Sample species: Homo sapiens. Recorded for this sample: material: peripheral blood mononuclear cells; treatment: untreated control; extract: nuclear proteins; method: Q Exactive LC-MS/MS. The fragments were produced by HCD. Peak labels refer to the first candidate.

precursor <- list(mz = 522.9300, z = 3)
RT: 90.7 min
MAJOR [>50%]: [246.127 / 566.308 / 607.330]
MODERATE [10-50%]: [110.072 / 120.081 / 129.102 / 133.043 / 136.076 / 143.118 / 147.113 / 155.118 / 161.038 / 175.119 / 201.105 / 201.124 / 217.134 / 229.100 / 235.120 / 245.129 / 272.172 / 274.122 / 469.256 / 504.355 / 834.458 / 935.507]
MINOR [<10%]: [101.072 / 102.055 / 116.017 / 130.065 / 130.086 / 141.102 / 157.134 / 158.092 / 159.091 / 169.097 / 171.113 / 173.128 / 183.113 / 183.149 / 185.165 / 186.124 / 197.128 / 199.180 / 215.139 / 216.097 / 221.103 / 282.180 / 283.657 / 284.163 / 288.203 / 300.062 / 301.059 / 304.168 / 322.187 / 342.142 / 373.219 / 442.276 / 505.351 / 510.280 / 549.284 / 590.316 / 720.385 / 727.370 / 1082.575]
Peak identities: {"110.072": "immonium H", "120.081": "immonium F", "133.043": "a1", "158.092": "y1-NH3", "175.119": "y1", "216.097": "TN internal", "217.134": "PF-CO internal", "235.120": "PH internal", "245.129": "PF internal", "246.127": "a2", "272.172": "y2", "274.122": "b2", "304.168": "y5^2", "373.219": "y3", "510.280": "y4", "590.316": "y10^2", "607.330": "y5", "834.458": "y7", "935.507": "y8", "1082.575": "y9"}
Peptide call: C(cam)INPFTNLPHTPR, 90%
Mods: carbamidomethylation on C1; Molecular formula: C69H107N21O19S; Theoretical neutral mass: 1565.7773 Da; Error: -5.8 ppm; Protein: ATP-dependent RNA helicase DHX15 (DHX15, O43143); Taxon: Homo sapiens; Observed mass: 1565.768 Da; Order not shown by the fragments: C1-I2, N7-L8